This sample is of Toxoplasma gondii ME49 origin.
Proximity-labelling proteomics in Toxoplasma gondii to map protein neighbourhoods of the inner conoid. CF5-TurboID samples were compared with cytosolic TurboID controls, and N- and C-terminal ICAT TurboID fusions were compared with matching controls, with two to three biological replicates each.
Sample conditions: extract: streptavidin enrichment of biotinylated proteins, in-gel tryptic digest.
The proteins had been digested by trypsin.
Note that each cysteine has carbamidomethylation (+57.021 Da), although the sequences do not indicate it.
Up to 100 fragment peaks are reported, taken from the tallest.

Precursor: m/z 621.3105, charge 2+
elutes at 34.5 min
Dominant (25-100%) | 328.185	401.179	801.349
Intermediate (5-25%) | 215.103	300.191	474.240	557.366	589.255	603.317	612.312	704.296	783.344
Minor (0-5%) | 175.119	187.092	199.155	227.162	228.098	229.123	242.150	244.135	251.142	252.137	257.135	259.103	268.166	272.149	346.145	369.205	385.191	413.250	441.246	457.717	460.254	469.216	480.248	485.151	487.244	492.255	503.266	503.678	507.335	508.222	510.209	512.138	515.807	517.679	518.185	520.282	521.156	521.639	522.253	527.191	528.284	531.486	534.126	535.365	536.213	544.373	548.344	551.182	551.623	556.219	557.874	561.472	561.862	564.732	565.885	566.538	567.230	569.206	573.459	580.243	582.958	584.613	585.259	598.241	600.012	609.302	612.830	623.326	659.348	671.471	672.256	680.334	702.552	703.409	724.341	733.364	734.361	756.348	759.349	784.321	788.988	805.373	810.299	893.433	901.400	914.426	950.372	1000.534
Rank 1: VDIIPN[Deamidated]DQGNR (probable)
Modified residues: deamidation on N6 | Share of listed intensity explained: 48% | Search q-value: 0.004 | Residues the ladder does not order: V1-D2, N6-D7, Q8-N10
Identified fragments: 801.35 -> y7, 328.19 -> b3, 401.18 -> y7²⁺, 215.10 -> b2, 704.30 -> y6, 474.24 -> y4, 300.19 -> a3, 783.34 -> y7-H2O, 612.31 -> precursor-H2O²⁺, 784.32 -> y7-NH3, 914.43 -> y8, 175.12 -> y1, 457.72 -> y8²⁺